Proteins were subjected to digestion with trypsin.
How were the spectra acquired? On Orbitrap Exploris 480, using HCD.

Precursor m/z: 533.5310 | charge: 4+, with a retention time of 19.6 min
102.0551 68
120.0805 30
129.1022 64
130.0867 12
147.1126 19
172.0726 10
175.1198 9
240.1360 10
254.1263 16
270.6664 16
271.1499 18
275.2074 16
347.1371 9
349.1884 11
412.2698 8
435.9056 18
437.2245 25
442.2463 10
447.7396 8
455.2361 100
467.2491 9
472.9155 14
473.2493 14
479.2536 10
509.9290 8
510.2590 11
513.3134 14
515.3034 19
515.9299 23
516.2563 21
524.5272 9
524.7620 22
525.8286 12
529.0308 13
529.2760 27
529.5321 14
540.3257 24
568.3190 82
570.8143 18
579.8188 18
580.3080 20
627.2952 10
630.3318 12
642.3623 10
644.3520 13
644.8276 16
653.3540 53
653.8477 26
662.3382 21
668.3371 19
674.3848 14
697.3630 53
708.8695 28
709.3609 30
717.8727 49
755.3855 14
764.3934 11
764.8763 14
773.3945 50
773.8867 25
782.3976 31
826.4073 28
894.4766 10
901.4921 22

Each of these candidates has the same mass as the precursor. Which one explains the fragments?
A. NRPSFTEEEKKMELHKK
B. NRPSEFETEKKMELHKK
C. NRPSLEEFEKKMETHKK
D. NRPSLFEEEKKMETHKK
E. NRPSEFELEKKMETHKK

C. Count of matched b and y ions: 6 for A, 6 for B, 20 for C, 17 for D and 12 for E.

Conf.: almost certain
Interpreted peaks: 102.0551: imm. E, 120.0805: imm. F, 129.1022: y1-18, 130.0867: y1-17, 147.1126: y1, 254.1263: b2-17, 271.1499: b2, 275.2074: y2, 349.1884: b6^2, 412.2698: y3, 435.9056: y10^3, 437.2245: b4-18, 442.2463: y7-18^2, 455.2361: b4, 513.3134: y4, 515.3034: y8^2, 529.0308: precursor-18^4, 529.2760: precursor-17^4, 540.3257: a5, 568.3190: b5, 570.8143: y9-18^2, 579.8188: y9^2, 642.3623: y5, 644.3520: y10-18^2, 653.3540: y10^2, 662.3382: b16^3, 697.3630: b6, 708.8695: y11-18^2, 709.3609: y11-17^2, 717.8727: y11^2, 755.3855: y6-18, 773.3945: y6, 773.8867: y12-17^2, 782.3976: y12^2, 826.4073: b7, 901.4921: y7